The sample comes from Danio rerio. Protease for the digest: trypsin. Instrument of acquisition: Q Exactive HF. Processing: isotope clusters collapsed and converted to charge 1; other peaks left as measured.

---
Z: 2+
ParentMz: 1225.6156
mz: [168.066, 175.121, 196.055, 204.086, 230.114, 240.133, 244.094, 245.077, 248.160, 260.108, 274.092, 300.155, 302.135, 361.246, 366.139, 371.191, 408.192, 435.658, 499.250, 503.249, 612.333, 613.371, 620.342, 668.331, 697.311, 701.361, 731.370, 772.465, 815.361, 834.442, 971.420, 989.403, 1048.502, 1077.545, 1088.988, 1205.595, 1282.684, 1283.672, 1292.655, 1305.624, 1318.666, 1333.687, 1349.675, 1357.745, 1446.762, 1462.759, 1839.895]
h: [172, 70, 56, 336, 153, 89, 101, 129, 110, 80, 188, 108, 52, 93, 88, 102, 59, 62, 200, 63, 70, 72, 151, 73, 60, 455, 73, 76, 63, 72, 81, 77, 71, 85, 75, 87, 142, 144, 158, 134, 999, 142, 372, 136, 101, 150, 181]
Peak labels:
- y2, 248.160
- b3, 300.155
- y3, 361.246
- b4, 371.191
- b6, 499.250
- b7, 612.333
- y5, 620.342
- y7, 834.442
- y12, 1292.655
- y13, 1349.675
- y14, 1462.759
Best hit: DAIAAGIFNDLGSGSNIDVC(+57.02)VITK
Confidence in the match: 90%
Runners-up: none
Molecular formula: C105H172N28O37S
Theoretical neutral mass: 2449.2159 Da
Precursor error: +0.3 ppm
Share of listed intensity explained: 24%
Species: Danio rerio